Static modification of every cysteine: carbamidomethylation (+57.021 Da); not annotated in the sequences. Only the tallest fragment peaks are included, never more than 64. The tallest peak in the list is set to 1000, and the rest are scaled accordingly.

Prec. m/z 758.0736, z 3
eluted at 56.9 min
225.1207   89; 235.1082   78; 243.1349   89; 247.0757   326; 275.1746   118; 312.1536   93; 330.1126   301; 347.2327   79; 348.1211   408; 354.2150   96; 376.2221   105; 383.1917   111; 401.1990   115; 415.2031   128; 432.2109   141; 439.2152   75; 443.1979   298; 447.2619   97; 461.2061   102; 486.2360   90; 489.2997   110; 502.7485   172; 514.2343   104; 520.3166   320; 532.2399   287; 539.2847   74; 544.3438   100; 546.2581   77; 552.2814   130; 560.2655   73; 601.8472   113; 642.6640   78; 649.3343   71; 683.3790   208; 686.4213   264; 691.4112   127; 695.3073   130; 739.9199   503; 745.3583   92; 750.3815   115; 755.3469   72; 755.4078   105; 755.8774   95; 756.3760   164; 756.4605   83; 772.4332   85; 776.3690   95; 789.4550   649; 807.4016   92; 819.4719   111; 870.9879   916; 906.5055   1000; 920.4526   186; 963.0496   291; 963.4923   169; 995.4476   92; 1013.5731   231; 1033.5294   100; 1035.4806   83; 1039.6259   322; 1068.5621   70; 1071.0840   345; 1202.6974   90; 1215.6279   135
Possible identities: {"MDTLAYVLYYPQKPLVTTR": "99%"}
Formula: C106H166N24O29S; Precursor mass error: +0.7 ppm; Intensity explained: 66%; Cleavages seen: 11 of 18; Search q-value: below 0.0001; Neutral mass: 2271.199 Da; Order not shown by the fragments: P11-K13, P14-R19
Assignments: 906.5055 y15 2+, 870.9879 y14 2+, 789.4550 y13 2+, 739.9199 y12 2+, 348.1211 b3, 1071.0840 y18 2+, 247.0757 b2, 1039.6259 y9, 520.3166 y9 2+, 330.1126 b3-H2O, 443.1979 b4-H2O, 963.0496 y16 2+, 532.2399 b5, 686.4213 y6, 1013.5731 y17 2+, 683.3790 y11 2+, 695.3073 b6, 601.8472 y10 2+, 376.2221 int YVL, 514.2343 b5-H2O, 461.2061 b4, 447.2619 int LAYV, 354.2150 int PQK, 776.3690 b7-H2O, 1202.6974 y10, 235.1082 int AY, 539.2847 int YVLY

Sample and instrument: Sample origin: Arabidopsis thaliana. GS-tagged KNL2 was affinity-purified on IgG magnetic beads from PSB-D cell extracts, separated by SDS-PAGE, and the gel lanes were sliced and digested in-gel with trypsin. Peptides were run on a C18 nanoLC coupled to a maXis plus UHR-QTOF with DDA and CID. Experimental condition: extract: IgG bead affinity purification, in-gel tryptic digest. The digestion used trypsin. MS used: maXis.